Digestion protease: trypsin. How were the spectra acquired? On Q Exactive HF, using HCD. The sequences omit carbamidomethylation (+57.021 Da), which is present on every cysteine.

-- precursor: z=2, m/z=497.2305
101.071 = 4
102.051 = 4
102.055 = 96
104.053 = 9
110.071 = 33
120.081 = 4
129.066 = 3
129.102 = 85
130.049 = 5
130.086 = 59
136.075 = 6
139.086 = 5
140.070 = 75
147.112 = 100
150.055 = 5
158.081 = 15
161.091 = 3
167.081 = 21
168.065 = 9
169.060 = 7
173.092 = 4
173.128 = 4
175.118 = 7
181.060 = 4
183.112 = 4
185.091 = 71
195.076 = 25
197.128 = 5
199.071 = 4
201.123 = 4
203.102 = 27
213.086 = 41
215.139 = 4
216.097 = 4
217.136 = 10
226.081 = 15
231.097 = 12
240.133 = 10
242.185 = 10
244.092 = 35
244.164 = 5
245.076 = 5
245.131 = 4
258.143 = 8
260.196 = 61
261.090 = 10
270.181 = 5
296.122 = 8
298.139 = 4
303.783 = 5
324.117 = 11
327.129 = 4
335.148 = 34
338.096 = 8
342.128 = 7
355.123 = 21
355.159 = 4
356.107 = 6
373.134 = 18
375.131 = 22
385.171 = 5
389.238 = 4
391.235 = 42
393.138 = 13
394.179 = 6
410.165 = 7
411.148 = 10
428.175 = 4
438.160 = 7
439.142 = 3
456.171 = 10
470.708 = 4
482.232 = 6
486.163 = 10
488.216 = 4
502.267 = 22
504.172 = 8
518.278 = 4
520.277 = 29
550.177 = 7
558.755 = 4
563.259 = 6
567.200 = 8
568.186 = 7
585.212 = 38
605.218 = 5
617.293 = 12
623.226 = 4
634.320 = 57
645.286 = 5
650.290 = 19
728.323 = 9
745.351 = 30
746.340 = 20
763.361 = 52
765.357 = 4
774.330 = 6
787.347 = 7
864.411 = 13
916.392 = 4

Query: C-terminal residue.
K, lysine.

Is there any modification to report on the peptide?
None to report.

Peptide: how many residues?
8 residues long.

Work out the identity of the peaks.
[(147.112, "y1"), (102.055, "a1"), (129.102, "y1-H2O"), (260.196, "y2"), (130.086, "y1-NH3"), (634.320, "y5"), (763.361, "y6"), (391.235, "y3"), (213.086, "b2-H2O"), (585.212, "b5-H2O"), (244.092, "internal EN"), (745.351, "y6-H2O"), (520.277, "y4"), (203.102, "a2"), (375.131, "internal NEM"), (502.267, "y4-H2O"), (355.123, "internal ENE-H2O"), (746.340, "y6-NH3"), (373.134, "internal ENE"), (226.081, "internal EN-H2O"), (864.411, "y7"), (617.293, "y5-NH3"), (231.097, "b2"), (456.171, "b4-H2O"), (261.090, "internal EM"), (242.185, "y2-H2O"), (217.136, "internal ML-CO"), (104.053, "imm(M)"), (504.172, "internal ENEM"), (342.128, "b3-H2O"), (216.097, "internal EN-CO"), (245.131, "internal ML"), (488.216, "internal NEML")]

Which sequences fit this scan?
ETENEMLK
Confidence: 0.99
Other contenders: none found

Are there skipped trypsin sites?
Missed cleavages: none.

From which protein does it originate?
Major antigen-like (LOC116302485, A0A6P8ILG1, Actinia tenebrosa), residues 133 to 140.

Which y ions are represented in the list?
y1, y2, y3, y4, y5, y6 and y7.